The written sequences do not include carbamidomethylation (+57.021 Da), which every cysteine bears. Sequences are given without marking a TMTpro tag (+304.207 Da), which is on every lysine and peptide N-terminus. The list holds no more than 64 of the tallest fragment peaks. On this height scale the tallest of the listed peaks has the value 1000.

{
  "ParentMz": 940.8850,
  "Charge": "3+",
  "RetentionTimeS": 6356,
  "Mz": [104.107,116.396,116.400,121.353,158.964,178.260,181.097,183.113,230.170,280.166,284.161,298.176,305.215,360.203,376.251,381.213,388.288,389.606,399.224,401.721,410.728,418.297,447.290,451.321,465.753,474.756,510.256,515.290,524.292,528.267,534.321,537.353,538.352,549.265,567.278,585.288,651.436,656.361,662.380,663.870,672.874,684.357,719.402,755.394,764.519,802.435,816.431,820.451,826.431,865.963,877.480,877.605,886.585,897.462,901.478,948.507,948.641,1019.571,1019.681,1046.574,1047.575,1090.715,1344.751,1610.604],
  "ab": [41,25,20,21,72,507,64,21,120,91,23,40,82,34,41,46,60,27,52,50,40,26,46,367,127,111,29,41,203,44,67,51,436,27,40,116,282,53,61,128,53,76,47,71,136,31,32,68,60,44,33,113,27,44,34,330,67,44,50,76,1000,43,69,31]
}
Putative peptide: AASQGTQVPTVTEGVAAALLLSK [99%]
PTMs: only the fixed ones
Formula: C112[13C]14H216N28[15N]4O39
Mass error: +2.8 ppm
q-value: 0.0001
Source protein: Stalled ribosome sensor GCN1 (Gcn1, E9PVA8)
Protein positions: 476-498
Species: Mus musculus
Precursor neutral mass: 2819.633 Da
Annotated peaks: 451.321: y_1 | 538.352: y_2 | 651.436: y_3 | 764.519: y_4 | 877.605: y_5 | 948.641: y_6 | 1019.681: y_7 | 1090.715: y_8 | 376.251: b_1 | 447.290: b_2 | 534.321: b_3 | 662.380: b_4 | 719.402: b_5 | 820.451: b_6 | 948.507: b_7 | 1047.575: b_8 | 1344.751: b_11 | 537.353: y_8-NH3++ | 802.435: b_6-H2O | 280.166: int(VPT-H2O) | 298.176: int(VPT) | 399.224: int(PTVT) | 528.267: int(PTVTE) | 585.288: int(PTVTEG) | 305.215: cleaved tag

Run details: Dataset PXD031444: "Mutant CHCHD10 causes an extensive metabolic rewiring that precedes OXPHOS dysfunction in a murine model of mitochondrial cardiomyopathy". Taxon: Mus musculus. The protein sample was treated with trypsin for digestion. Precursors were fragmented using HCD; instrument: Orbitrap Fusion Lumos.